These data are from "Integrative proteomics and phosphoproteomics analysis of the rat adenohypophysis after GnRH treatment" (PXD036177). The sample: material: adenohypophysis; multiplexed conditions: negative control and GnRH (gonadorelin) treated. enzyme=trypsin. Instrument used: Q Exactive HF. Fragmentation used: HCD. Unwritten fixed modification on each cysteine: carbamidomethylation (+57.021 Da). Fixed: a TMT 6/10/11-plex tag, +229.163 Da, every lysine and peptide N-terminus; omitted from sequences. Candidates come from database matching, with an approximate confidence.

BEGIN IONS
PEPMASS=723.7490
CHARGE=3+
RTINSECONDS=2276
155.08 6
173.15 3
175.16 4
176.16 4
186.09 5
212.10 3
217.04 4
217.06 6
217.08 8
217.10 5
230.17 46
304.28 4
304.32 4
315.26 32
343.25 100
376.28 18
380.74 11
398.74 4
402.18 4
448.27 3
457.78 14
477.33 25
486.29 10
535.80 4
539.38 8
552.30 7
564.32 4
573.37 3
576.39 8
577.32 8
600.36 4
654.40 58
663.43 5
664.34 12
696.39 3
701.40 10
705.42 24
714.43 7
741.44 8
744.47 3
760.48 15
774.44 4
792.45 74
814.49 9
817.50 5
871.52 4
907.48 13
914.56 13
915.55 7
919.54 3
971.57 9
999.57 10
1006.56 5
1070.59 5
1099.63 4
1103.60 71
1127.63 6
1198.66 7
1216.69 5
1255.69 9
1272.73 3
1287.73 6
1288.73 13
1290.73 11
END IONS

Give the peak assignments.
155.08: internal GP
186.09: internal GQ
212.10: internal GPG
230.17: cleaved tag
315.26: a1
343.25: b1
376.28: y1
380.74: y5(2+)
457.78: y7(2+)
477.33: y2
486.29: y8(2+)
576.39: y3
577.32: y11-17(2+)
600.36: b3
663.43: y4
701.40: b4
760.48: y5
814.49: b5
817.50: y6
871.52: b6
914.56: y7
971.57: y8
999.57: b7
1070.59: b8
1099.63: y10
1127.63: b9
1198.66: b10
1255.69: b11

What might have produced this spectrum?
LQETLGQAGAGPGPSVTK
ID confidence: 0.99

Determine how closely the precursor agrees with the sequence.
The computed m/z is 723.7475; the error is therefore +2.1 ppm.

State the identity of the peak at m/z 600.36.
The signal at m/z 600.36 corresponds to b3, namely the first 3 residues (LQE), charge 1+.

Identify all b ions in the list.
b1, b3, b4, b5, b6, b7, b8, b9, b10 and b11.